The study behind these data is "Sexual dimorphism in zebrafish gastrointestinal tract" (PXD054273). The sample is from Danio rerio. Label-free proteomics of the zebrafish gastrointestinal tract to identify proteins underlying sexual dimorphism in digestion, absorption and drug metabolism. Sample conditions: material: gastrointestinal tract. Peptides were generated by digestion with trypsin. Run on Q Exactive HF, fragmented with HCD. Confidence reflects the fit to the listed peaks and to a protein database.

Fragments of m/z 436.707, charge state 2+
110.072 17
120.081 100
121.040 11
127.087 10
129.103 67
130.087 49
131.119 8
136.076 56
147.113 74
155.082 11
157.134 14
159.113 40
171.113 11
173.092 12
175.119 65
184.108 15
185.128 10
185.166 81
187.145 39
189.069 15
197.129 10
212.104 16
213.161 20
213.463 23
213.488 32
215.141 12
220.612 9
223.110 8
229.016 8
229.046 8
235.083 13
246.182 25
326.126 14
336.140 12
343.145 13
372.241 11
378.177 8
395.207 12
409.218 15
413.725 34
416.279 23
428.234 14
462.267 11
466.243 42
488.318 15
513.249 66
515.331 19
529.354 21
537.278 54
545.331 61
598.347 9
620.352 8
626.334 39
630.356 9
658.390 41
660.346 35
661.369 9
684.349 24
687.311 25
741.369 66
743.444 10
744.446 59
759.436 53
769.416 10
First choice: MGFAAYGR
Chance of being right: 0.99
Runners-up: none found
Modified residues: none
Theoretical neutral mass: 871.4011 Da
Intensity explained: 26%
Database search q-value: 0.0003
Observed mass: 871.399 Da
Residues whose order the peaks leave open: Y6-G7
Assignments:
120.081 → imm(F)
741.369 → y7
175.119 → y1
136.076 → imm(Y)
537.278 → y5
466.243 → y4
684.349 → y6
189.069 → b2
395.207 → y3
336.140 → b3
378.177 → y3-NH3